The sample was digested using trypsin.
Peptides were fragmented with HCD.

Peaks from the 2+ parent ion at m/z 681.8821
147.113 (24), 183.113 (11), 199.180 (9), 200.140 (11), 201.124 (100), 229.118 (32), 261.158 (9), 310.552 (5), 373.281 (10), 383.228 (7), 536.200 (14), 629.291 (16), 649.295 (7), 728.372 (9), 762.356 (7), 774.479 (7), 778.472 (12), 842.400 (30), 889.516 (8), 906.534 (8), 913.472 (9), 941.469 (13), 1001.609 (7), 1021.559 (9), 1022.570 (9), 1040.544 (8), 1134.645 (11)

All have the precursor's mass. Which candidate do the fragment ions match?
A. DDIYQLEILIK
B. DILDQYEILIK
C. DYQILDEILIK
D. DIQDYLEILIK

B - DILDQYEILIK.

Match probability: 99%
Fragment assignments: {"201.12": "a2", "229.12": "b2", "147.11": "y1", "536.20": "internal DQYE", "778.47": "y6", "1134.65": "y9", "373.28": "y3", "1022.57": "y8 M+1", "1021.56": "y8", "906.53": "y7"}
Probably mixed in: LRDEDVNVVNLSISLLNK, 3+, precursor 681.05. Ions: y2 261.16, b5 629.29, b7 842.40, b8 941.47, b9 1040.54